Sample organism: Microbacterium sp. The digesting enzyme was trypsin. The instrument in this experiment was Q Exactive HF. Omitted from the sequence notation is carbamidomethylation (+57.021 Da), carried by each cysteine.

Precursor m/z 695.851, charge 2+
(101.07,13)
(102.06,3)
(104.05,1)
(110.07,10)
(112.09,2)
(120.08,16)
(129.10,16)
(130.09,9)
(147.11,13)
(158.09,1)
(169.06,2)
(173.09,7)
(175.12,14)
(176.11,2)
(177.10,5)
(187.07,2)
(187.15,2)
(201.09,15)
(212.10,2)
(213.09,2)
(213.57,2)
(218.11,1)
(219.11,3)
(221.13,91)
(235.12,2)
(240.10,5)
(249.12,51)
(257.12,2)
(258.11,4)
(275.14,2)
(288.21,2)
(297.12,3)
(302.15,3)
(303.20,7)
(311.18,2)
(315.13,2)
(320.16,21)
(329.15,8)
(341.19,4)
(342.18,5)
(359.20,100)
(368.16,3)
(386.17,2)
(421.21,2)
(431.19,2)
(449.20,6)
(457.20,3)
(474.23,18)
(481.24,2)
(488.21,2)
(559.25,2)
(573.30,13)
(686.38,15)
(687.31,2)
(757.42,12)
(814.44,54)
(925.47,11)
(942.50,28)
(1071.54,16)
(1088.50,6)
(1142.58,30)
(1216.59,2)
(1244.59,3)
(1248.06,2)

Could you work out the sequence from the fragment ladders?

The precursor is at m/z 695.851, its charge is 2+, and its neutral mass is 1389.687 Da.

y series, C-terminal residue first, counted from water plus a proton (19.018):
y1 175.12: +156.10 = R
y3 359.20: +184.08 = possibly P + S
y4 474.23: +115.03 = D
y5 573.30: +99.07 = V
y6 686.38: +113.08 = L/I
y7 757.42: +71.04 = A
y8 814.44: +57.02 = G
y9 942.50: +128.06 = Q
y10 1071.54: +129.04 = E
y11 1142.58: +71.04 = A
Mass difference, last y ion to MH+: 248.11 = possibly F + T

Beginning at a proton (1.007), read the b ions from the N-terminus:
b2 249.12: +248.11 = possibly F + T
b3 320.16: +71.04 = A
b4 449.20: +129.04 = E
b(n) 1216.59: +767.39 = a gap, left open
Mass difference, last b ion to MH+ minus H2O: 156.09 = R

Partial sequence: <248.11>AEQGALVD<184.08>R. Any L could be I.

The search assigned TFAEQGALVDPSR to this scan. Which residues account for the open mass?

The gap of 248.11 is TF, calculated 248.116.
The gap of 184.08 is PS, calculated 184.085.
Its calculated mass is 1389.689 Da, and the precursor gives 1389.687.

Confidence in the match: secure
What each peak is: Imm-Q at 101.07 | Imm-E at 102.06 | Imm-R-NH3 at 112.09 | Imm-F at 120.08 | y1-NH3 at 158.09 | int AE-CO at 173.09 | y1 at 175.12 | int AE at 201.09 | int DP at 213.09 | int FA at 219.11 | a2 at 221.13 | int EQ-H2O at 240.10 | b2 at 249.12 | int QGA at 257.12 | int EQ at 258.11 | int EQG-H2O at 297.12 | b3-H2O at 302.15 | int EQG at 315.13 | b3 at 320.16 | int AEQ at 329.15 | y3-H2O at 341.19 | y3-NH3 at 342.18 | y3 at 359.20 | int AEQG at 386.17 | a4 at 421.21 | b4-H2O at 431.19 | b4 at 449.20 | y4-NH3 at 457.20 | y4 at 474.23 | b5-H2O at 559.25 | y5 at 573.30 | y6 at 686.38 | b7-H2O at 687.31 | y7 at 757.42 | y8 at 814.44 | y9-NH3 at 925.47 | y9 at 942.50 | y10 at 1071.54 | y11 at 1142.58 | b12 at 1216.59